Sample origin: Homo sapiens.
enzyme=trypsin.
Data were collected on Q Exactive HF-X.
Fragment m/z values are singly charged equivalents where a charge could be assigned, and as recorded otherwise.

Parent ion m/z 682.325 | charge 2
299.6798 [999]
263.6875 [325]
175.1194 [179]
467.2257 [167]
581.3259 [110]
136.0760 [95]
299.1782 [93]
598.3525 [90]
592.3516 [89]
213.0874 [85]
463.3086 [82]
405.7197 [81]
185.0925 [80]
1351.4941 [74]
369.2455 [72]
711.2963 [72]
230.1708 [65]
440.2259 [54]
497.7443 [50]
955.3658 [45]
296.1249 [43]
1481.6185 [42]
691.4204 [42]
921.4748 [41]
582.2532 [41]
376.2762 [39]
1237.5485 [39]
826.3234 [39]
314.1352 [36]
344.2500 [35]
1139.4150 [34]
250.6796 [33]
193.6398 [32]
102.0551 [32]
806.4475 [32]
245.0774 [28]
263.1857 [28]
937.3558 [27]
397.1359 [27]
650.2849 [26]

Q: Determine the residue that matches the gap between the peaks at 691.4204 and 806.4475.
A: The gap comes to 115.0271. The residue that fits is aspartate (D), residue mass 115.0269.

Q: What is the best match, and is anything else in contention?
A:
- DPTEDDVESK[TMT6plex]: 99%

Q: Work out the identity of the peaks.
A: 592.35 y3 | 213.09 b2 | 463.31 y2 | 185.09 a2 | 230.17 cleaved tag | 296.12 b3-H2O | 691.42 y4 | 921.47 y6 | 376.28 y1 | 314.14 b3 | 102.06 imm E | 806.45 y5

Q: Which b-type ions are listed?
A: b2 and b3.

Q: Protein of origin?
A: Transcriptional repressor p66-alpha (GATAD2A, Q86YP4), residues 18 to 27.